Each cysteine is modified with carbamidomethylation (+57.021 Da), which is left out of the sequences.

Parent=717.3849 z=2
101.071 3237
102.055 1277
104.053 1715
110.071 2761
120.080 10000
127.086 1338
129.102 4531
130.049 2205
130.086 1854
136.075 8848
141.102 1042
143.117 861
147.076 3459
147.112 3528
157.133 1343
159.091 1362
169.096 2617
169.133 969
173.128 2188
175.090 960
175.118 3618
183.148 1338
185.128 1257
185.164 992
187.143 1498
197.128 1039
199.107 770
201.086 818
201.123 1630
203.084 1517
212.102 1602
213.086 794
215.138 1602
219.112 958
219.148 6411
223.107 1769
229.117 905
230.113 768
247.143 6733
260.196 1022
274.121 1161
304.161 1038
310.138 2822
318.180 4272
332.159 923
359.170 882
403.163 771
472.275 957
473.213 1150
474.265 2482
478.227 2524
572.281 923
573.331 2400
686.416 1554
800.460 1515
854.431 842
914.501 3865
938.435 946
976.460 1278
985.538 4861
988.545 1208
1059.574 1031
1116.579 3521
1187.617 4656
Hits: {"VFAMANNLVAVER": "firm"}
Modifications: none | Chemical formula: C63H104N18O18S | Calculated monoisotopic mass: 1432.7497 Da | Intensity explained: 48% | From protein: Complement C3-like (LOC115582832, A0A671XQY0) | Location: 1076-1088 | Taxon: Sparus aurata | Measured neutral mass: 1432.755 Da | Order not shown by the fragments: V1-F2, A10-V11
Annotation: immonium E = 102.055 | immonium M = 104.053 | immonium F = 120.080 | internal-AM-CO = 175.090 | y1 = 175.118 | internal-VE-CO = 201.123 | internal-AM = 203.084 | internal-FA = 219.112 | a2 = 219.148 | internal-VE = 229.117 | b2 = 247.143 | internal-AMA = 274.121 | y2 = 304.161 | b3 = 318.180 | y4 = 474.265 | y5 = 573.331 | y6 = 686.416 | y7 = 800.460 | y8 = 914.501 | y9 = 985.538 | y10 = 1116.579 | y11 = 1187.617

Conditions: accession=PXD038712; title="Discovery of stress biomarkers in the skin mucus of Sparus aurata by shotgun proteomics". In terms of species, the sample is from Sparus aurata. Conditions of this sample: material: skin mucus; treatment: hypoxia. The protease here was trypsin. Note that the instrument was Q Exactive.